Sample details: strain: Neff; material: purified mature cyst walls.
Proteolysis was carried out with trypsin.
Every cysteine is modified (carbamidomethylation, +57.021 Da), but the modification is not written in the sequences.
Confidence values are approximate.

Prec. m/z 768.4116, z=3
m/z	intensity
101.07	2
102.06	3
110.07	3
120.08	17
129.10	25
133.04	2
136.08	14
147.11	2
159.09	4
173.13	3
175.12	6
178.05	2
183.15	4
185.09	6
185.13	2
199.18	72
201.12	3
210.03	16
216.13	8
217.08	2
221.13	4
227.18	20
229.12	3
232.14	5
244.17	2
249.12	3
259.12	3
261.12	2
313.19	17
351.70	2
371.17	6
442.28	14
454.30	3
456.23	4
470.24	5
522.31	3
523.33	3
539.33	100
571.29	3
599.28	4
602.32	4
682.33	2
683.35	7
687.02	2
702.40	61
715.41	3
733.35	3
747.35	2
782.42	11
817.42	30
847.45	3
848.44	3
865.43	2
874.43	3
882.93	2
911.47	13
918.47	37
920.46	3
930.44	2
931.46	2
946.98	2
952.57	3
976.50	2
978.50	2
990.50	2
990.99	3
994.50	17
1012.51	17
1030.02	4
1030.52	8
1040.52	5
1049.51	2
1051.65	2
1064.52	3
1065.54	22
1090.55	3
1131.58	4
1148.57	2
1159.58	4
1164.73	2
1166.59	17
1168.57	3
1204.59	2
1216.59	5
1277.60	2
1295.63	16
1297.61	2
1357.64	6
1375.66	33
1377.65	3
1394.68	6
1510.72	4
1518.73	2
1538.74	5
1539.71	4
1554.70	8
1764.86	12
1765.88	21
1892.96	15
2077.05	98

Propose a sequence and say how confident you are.
LIPSKPLCVETFTDYPPLGR, confident, 99%

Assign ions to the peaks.
102.06: E immonium
120.08: F immonium
133.04: C(cam) immonium
136.08: Y immonium
175.12: y1
185.09: PS internal
199.18: a2
201.12: VE-CO internal
216.13: SK internal
217.08: TD internal
221.13: TF-CO internal
227.18: b2
229.12: VE internal
232.14: y2
249.12: TF internal
261.12: YP internal
313.19: PSK internal
351.70: y6²⁺
371.17: PLC internal
442.28: y4
470.24: PLCV internal
522.31: y5-NH3
523.33: PSKPL internal
539.33: y5
683.35: PSKPLC internal
702.40: y6
817.42: y7
874.43: b15-NH3²⁺
918.47: y8
946.98: y16²⁺
990.50: y17²⁺
1030.02: y18-H2O²⁺
1030.52: y18-NH3²⁺
1065.54: y9
1148.57: y10-H2O
1166.59: y10
1295.63: y11
1892.96: y16
2077.05: y18

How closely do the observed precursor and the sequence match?
theoretical_mz=768.4083; error=+4.3 ppm.

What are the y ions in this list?
y1, y2, y4, y5, y6, y7, y8, y9, y10, y11, y16, y17 and y18.

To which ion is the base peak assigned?
The signal at m/z 539.33 is annotated y5: the last 5 residues (PPLGR), charge 1+.

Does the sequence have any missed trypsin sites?
No, none.